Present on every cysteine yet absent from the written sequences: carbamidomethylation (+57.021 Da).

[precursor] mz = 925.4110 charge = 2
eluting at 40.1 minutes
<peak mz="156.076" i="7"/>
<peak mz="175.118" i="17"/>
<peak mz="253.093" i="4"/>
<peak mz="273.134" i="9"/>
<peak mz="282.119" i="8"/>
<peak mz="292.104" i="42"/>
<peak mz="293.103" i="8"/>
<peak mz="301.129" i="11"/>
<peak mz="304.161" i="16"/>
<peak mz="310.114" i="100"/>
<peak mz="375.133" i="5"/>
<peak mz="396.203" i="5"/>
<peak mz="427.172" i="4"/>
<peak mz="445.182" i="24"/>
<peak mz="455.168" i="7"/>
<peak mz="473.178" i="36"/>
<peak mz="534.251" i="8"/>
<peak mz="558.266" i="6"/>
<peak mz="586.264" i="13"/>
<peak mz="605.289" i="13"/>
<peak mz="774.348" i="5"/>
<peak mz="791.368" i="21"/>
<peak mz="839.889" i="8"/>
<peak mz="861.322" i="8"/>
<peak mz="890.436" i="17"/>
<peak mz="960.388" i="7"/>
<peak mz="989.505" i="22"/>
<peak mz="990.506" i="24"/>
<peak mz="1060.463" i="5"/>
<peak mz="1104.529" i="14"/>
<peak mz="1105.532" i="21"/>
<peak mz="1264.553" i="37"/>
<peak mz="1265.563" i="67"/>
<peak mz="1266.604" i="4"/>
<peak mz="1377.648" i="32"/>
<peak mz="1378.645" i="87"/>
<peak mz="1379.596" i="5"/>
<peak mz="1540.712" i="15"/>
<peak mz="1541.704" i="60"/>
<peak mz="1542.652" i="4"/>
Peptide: GDHYLCDVVWATEER
How sure: 99%
Formula: C80H116N22O27S; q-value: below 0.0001; Protein match: Dipeptidyl peptidase 4 (Dpp4, P28843); Residues: 290-304; Organism: Mus musculus; Observed mass: 1848.807 Da
Labelled peaks: [(175.118, "y1"), (304.161, "y2"), (534.251, "y4"), (605.289, "y5"), (791.368, "y6"), (890.436, "y7"), (989.505, "y8"), (1104.529, "y9"), (1264.553, "y10"), (1377.648, "y11"), (1540.712, "y12"), (310.114, "b3"), (473.178, "b4"), (586.264, "b5"), (861.322, "b7"), (960.388, "b8"), (774.348, "y6-NH3"), (292.104, "b3-H2O"), (455.168, "b4-H2O"), (282.119, "a3"), (445.182, "a4"), (558.266, "a5"), (253.093, "int. DH"), (273.134, "int. HY-CO"), (301.129, "int. HY"), (375.133, "int. CDV"), (990.506, "y8 iso1")]

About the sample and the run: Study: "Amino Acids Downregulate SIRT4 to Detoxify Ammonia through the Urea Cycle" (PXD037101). Sample organism: Mus musculus. Protease used: trypsin. The instrument was Orbitrap Fusion Lumos, and the fragmentation method was HCD.